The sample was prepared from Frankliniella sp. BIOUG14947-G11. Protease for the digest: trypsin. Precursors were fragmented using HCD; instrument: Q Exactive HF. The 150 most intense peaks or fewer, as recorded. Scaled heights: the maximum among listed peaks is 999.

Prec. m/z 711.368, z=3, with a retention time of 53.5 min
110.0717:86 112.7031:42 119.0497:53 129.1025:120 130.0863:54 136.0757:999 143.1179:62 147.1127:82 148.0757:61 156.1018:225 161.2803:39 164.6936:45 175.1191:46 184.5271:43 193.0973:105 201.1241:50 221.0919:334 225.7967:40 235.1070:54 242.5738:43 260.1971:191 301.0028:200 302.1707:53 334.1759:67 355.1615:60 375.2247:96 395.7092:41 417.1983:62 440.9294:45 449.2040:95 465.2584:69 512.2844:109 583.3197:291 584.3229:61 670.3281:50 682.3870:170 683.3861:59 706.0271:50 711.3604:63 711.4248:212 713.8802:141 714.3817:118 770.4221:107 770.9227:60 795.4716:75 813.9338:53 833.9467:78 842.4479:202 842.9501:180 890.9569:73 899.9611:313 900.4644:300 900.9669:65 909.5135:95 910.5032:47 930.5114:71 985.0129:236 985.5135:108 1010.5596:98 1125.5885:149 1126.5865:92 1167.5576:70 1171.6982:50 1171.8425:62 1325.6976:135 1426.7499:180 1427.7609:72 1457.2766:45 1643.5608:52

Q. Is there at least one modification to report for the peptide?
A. Yes, specifically lactylation on K9.

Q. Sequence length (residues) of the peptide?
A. The peptide is 19 residues long.

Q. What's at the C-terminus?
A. That is lysine (K).

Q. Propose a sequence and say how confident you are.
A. YGLDGSITK(lac)DTNLVAHDLK [good]

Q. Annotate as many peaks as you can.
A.
- y1, 147.11
- y2, 260.20
- y3, 375.22
- y4, 512.28
- y5, 583.32
- y6, 682.39
- y7, 795.47
- y8, 909.51
- y9, 1010.56
- y10, 1125.59
- y11, 1325.70
- y12, 1426.75
- y12++, 713.88
- y13++, 770.42
- y14++, 813.93
- y15++, 842.45
- y16++, 899.96
- y18++, 985.01
- b2, 221.09
- b3, 334.18
- b4, 449.20
- y1-H2O, 129.10
- y1-NH3, 130.09
- y16-H2O++, 890.96
- a2, 193.10
- internal-SI, 201.12
- internal-TK(lac), 302.17
- internal-TK(lac)D, 417.20
- H immonium, 110.07
- Y immonium, 136.08
- y5 iso1, 584.32
- y6 iso1, 683.39
- y12++ iso1, 714.38
- y13++ iso1, 770.92
- y15++ iso1, 842.95
- y16++ iso1, 900.46
- y16++ iso2, 900.97
- y18++ iso1, 985.51
- y10 iso1, 1126.59
- y12 iso1, 1427.76

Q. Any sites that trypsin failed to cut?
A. No missed cleavages.

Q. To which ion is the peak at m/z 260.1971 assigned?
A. m/z 260.1971 is identified as y2, representing the last 2 residues (LK), charge 1+.

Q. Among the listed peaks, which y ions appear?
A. y1, y2, y3, y4, y5, y6, y7, y8, y9, y10, y11, y12, y13, y14, y15, y16 and y18.